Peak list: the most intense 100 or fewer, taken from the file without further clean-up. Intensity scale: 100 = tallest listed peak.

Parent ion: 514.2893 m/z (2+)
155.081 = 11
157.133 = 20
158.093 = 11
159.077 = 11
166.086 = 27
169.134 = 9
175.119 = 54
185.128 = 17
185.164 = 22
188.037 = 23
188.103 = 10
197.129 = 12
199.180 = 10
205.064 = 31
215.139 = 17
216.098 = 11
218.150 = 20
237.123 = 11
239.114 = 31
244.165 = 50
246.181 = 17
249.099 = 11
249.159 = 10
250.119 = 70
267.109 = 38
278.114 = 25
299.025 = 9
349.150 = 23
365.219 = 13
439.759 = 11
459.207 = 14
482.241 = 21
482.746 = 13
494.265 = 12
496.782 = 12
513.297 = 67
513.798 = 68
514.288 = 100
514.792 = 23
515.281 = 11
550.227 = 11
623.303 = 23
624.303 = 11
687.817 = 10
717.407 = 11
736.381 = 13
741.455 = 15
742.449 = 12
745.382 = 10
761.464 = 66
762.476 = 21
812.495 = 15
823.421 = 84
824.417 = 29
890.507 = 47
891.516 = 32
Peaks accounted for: 158.09 (y1-NH3), 175.12 (y1), 239.11 (a2), 249.10 (b2-H2O), 267.11 (b2), 514.29 (parent²⁺), 514.79 (parent²⁺ isotope), 623.30 (b5-H2O), 624.30 (b5-H2O isotope), 761.46 (y6), 890.51 (y7), 891.52 (y7 isotope)
Top hit: HEFQVVIR, probability 90%
PTMs: none
Molecular formula: C47H74N14O12
Mass error: +2.9 ppm
Taxon: Aquifex aeolicus
Precursor neutral mass: 1026.564 Da
Order not fixed by the main ion series: F3-I7

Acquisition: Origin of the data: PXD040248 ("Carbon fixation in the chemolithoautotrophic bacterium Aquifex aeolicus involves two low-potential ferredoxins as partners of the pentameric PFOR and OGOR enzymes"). This one is from Aquifex aeolicus. Sample details: strain: VF5; material: cells; medium: SME mineral medium with thiosulfate under H2/CO2; time: late exponential phase; extract: total protein extract (5% SDS), S-Trap digestion. The sample was digested using trypsin. Setup: Q Exactive, HCD.